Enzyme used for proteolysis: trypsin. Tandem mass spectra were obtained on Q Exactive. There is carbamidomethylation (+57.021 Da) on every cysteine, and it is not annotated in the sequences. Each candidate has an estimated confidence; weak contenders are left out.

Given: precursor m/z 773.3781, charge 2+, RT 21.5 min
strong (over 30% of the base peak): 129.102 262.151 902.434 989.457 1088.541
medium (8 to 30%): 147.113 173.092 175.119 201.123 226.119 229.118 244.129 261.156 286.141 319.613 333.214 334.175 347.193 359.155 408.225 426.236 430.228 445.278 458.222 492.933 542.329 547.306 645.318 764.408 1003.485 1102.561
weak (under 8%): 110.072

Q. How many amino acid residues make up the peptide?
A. It contains 16 residues.

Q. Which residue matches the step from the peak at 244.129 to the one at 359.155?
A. Taking the difference yields 115.026, in agreement with aspartate (D), residue mass 115.027.

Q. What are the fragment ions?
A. {"175.12": "y1 +R", "262.15": "y2 +S", "902.43": "y9", "989.46": "y10 +S", "1088.54": "y11 +V", "173.09": "b2 +TA", "244.13": "b3 +A", "359.16": "b4 +D", "458.22": "b5 +V", "226.12": "b3-H2O", "430.23": "a5", "286.14": "internal-ADV"}

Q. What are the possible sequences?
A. TAADVVSPGANSVDSR [99%]

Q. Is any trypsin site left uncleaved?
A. The peptide contains none.

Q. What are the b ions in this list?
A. b2, b3, b4 and b5.